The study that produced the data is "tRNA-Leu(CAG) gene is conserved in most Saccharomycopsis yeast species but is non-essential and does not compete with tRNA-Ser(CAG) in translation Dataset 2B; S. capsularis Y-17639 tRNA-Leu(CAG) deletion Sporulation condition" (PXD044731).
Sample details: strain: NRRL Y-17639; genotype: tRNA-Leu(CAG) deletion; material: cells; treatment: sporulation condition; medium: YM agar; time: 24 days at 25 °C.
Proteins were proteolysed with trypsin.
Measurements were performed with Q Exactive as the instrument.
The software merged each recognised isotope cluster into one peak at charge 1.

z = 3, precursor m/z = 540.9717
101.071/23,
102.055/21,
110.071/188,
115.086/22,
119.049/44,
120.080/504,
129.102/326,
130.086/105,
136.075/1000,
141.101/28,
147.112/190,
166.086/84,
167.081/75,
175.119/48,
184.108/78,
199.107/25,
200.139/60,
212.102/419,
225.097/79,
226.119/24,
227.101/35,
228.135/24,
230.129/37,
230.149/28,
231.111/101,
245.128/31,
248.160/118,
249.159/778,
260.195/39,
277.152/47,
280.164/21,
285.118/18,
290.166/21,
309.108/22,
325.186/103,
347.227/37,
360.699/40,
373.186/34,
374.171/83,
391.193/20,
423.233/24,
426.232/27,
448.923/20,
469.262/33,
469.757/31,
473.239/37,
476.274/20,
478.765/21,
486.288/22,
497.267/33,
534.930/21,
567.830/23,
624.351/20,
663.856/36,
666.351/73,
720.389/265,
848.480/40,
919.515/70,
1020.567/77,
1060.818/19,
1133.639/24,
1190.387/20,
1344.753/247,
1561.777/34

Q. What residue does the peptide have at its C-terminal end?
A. Lysine, written K.

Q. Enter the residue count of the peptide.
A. Residues: 14.

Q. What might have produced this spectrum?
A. YIPNLTAKPFEVTK
Probability correct: 0.99

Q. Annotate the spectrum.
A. immonium E (102.06); immonium F (120.08); y1-H2O (129.10); y1-NH3 (130.09); immonium Y (136.08); y1 (147.11); int. PN-CO (184.11); int. AK (200.14); int. PN (212.10); int. NL (228.14); y4-NH3 2+ (230.13); y2-H2O (230.15); int. PF (245.13); y2 (248.16); a2 (249.16); b2 (277.15); int. IPN (325.19); y3 (347.23); y6 2+ (360.70); int. PFE (374.17); int. PNLT (426.23); y12 3+ (448.92); int. PFEV (473.24); y4 (476.27); int. PNLTA (497.27); y11 2+ (624.35); y6 (720.39); y7 (848.48); y8 (919.52); y9 (1020.57); y10 (1133.64); y12 (1344.75)